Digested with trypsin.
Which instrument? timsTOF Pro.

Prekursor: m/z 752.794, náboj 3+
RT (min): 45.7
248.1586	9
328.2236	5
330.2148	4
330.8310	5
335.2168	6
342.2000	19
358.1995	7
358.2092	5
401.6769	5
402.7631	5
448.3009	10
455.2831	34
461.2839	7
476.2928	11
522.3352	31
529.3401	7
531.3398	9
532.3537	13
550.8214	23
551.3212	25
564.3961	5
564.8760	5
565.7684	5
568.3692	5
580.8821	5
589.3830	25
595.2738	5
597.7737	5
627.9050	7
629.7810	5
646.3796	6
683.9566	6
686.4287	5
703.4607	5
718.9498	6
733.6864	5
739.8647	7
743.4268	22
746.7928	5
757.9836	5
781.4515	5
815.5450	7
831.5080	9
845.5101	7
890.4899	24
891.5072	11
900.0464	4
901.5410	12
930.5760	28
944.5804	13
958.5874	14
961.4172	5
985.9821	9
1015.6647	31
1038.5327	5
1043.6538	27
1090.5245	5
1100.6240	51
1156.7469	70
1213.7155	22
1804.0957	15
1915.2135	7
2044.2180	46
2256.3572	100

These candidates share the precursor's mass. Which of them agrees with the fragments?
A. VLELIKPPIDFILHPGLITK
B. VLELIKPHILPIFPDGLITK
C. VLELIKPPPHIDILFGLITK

Candidate B. Matching the b and y ions to the spectrum gives 8 for A, 19 for B and 8 for C.

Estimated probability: 0.99
Ion assignments:
248.16  y2
328.22  internal LIT
342.20  b3
358.21  internal PIF
455.28  b4
461.28  internal PHIL
476.29  internal IKPH
522.34  b9++
531.34  y5
550.82  y10++
551.32  y10++ iso1
568.37  b5
646.38  y6
683.96  b12++
743.43  y7
746.79  p-H2O+++
890.49  y8
901.54  y16++
930.58  b8
1015.66  a9
1043.65  b9
1100.62  y10
1156.75  b10
1213.72  y11
1915.21  y17
2044.22  y18
2256.36  p